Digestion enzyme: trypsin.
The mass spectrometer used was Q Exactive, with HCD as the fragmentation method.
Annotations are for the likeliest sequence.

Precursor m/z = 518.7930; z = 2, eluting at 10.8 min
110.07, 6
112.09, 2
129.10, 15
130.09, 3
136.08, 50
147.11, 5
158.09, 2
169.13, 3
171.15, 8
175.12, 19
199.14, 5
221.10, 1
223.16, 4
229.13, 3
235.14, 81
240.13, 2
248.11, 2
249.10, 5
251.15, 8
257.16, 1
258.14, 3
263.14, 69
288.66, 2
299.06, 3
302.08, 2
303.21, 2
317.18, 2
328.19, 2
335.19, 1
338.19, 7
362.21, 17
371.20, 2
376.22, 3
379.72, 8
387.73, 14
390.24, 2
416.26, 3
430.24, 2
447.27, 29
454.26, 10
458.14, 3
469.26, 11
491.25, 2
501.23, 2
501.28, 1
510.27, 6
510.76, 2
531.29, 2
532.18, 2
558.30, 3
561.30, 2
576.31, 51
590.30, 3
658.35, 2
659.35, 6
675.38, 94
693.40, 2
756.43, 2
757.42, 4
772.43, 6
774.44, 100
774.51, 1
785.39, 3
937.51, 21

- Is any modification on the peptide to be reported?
  No, none to report.

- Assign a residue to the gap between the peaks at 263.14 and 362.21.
  The two peaks differ by 99.07; this matches valine (V), residue mass 99.07.

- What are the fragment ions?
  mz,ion
175.12,y1
303.21,y2
390.24,y3
447.27,y4
576.31,y5
288.66,y5 2+
675.38,y6
338.19,y6 2+
774.44,y7
387.73,y7 2+
937.51,y8
469.26,y8 2+
263.14,b2
362.21,b3
158.09,y1-NH3
430.24,y4-NH3
558.30,y5-H2O
658.35,y6-NH3
756.43,y7-H2O
757.42,y7-NH3
235.14,a2
171.15,internal VV-CO
199.14,internal VV
328.19,internal VVE
491.25,internal YVVE
112.09,imm R-NH3
136.08,imm Y

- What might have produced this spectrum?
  {"VYVVEGSKR": 0.99}

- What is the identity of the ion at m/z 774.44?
  The annotation at m/z 774.44 is y7, which stands for the last 7 residues (VVEGSKR), charge 1+.